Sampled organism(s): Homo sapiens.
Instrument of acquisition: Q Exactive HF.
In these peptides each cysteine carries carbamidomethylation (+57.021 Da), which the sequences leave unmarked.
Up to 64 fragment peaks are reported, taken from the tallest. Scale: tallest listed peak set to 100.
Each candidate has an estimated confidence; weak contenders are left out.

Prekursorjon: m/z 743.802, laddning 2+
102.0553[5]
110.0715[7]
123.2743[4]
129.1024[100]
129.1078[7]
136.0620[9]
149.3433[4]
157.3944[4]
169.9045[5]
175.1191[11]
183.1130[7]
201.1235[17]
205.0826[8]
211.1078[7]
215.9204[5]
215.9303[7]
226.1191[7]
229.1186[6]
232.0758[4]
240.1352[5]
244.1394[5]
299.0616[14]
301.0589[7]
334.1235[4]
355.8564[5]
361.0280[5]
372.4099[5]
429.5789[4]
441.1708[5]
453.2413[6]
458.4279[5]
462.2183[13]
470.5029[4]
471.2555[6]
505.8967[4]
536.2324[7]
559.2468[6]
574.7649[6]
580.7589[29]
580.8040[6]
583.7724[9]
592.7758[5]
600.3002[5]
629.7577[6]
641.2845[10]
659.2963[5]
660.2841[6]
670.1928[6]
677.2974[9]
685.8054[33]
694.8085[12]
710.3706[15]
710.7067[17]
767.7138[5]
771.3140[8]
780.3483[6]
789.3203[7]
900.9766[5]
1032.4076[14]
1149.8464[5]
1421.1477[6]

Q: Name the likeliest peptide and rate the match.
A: EVKNEES(+79.97)EKEDA
Match probability: 99%

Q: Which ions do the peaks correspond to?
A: 102.0553 -> a1, 201.1235 -> a2, 205.0826 -> y2, 211.1078 -> b2-H2O, 229.1186 -> b2, 334.1235 -> y3, 453.2413 -> b4-H2O, 462.2183 -> y4, 471.2555 -> b4, 580.7589 -> y10-H3PO4++, 592.7758 -> b10-H3PO4++, 600.3002 -> b5, 629.7577 -> y10++, 660.2841 -> y6-H3PO4, 694.8085 -> p-H3PO4++, 789.3203 -> y7-H3PO4, 1032.4076 -> y9-H3PO4

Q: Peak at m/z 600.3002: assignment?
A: The identity of the m/z 600.3002 peak is b5: the first 5 residues (EVKNE), charge 1+.

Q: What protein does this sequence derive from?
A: Large ribosomal subunit protein uL1m (MRPL1, Q9BYD6), residues 314 to 325.

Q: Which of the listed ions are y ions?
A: y2, y3, y4 and y10.